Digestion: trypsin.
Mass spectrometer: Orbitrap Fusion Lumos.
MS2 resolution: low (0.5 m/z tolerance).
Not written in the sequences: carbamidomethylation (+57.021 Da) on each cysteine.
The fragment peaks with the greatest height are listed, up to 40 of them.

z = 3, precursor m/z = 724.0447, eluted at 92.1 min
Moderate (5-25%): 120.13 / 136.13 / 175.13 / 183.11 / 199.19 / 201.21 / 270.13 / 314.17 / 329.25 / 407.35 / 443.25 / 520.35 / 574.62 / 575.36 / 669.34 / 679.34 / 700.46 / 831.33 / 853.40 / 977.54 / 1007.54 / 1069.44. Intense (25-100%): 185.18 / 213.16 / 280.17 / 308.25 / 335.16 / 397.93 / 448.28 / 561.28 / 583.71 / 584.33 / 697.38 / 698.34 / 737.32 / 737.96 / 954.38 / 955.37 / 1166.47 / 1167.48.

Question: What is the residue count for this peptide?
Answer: The peptide has 20 residues.

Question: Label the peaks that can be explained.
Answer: 175.13 is y(1); 335.16 is y(2); 448.28 is y(3); 561.28 is y(4); 853.40 is y(6); 954.38 is y(7); 1069.44 is y(8); 1166.47 is y(9); 583.71 is y(9)++; 737.32 is y(12)++; 213.16 is b(2); 270.13 is b(3); 584.33 is b(7); 697.38 is b(8); 397.93 is b(9)++; 679.34 is b(8)-H2O; 185.18 is a(2); 669.34 is a(8); 136.13 is imm(Y); 698.34 is b(8) iso1; 955.37 is y(7) iso1; 1167.48 is y(9) iso1

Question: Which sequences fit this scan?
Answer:
  VLGAADGLPPLPDTEYLLCR (0.99)

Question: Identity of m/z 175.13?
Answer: At m/z 175.13 the ion is y(1), which denotes the last residue (R), charge 1+.

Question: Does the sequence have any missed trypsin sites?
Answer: None.

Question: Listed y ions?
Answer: y1, y2, y3, y4, y6, y7, y8, y9 and y12.

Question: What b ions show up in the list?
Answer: b2, b3, b7, b8 and b9.